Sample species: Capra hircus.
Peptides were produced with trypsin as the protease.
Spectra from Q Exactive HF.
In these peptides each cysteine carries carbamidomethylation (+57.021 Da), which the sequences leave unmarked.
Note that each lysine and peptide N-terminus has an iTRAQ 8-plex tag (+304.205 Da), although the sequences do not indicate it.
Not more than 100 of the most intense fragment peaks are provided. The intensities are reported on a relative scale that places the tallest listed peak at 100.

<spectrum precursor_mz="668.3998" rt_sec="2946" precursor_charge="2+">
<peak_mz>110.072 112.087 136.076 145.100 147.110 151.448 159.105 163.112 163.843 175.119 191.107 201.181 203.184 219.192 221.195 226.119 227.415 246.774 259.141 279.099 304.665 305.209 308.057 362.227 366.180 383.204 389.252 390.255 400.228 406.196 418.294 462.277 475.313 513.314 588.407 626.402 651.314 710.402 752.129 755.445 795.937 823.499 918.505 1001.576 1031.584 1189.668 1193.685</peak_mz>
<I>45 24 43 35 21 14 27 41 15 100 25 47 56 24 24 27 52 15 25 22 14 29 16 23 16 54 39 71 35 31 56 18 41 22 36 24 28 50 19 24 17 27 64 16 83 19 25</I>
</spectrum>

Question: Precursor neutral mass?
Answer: The value is 1334.785 Da, the product of (m/z − 1.00728) and 2.

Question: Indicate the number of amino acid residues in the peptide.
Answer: The peptide is 8 residues long.

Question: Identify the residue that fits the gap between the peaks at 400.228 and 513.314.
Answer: The residue mass of leucine or isoleucine (L/I) is 113.084, which matches the gap of 113.086.

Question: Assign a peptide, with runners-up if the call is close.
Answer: IYEILPQR
Probability correct: 99%

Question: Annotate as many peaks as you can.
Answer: y1 (175.12) | y7 (918.51) | b1 (418.29) | y3-17 (383.20) | b3 (710.40) | immonium Y (136.08) | y3 (400.23) | internal YEI (406.20) | b4 (823.50) | y5 (626.40) | y6 (755.45) | immonium R-17 (112.09) | y4 (513.31)